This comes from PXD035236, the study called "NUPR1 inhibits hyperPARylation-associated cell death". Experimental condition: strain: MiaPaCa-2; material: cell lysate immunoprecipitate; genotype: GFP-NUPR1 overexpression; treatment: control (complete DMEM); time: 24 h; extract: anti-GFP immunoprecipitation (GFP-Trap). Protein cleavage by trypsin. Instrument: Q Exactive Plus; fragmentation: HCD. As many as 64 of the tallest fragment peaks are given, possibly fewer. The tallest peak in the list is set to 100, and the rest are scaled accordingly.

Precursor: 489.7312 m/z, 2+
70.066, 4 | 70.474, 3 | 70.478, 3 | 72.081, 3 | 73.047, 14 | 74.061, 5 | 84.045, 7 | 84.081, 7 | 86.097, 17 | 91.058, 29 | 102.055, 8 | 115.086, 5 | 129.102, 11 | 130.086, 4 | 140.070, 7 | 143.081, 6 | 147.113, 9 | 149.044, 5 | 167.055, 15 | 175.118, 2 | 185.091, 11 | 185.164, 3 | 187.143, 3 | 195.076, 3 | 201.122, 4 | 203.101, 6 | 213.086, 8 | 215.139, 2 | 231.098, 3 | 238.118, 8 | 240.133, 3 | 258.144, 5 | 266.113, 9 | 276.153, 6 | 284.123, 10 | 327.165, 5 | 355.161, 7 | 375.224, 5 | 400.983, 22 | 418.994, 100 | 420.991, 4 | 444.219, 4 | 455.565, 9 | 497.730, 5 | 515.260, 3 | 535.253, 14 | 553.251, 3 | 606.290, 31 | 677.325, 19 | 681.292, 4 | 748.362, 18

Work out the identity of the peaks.
147.113 = y1 +K, 276.153 = y2 +E, 375.224 = y3 +V, 535.253 = y4 +C[+57.0215], 606.290 = y5 +A, 677.325 = y6 +A, 748.362 = y7 +A, 231.098 = b2 +ET, 129.102 = y1-H2O, 130.086 = y1-NH3, 258.144 = y2-H2O, 213.086 = b2-H2O, 284.123 = b3-H2O, 355.161 = b4-H2O, 102.055 = a1, 203.101 = a2, 72.081 = immonium V, 74.061 = immonium T, 84.045 = immonium E-H2O, 84.081 = immonium K-NH3

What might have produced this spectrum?
ETAAAC[+57.0215]VEK, 0.99

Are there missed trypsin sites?
Zero.

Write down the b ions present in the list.
b2.

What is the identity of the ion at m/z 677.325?
That's y6 at m/z 677.325, in other words the last 6 residues (AACVEK), charge 1+.

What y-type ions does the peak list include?
y1, y2, y3, y4, y5, y6 and y7.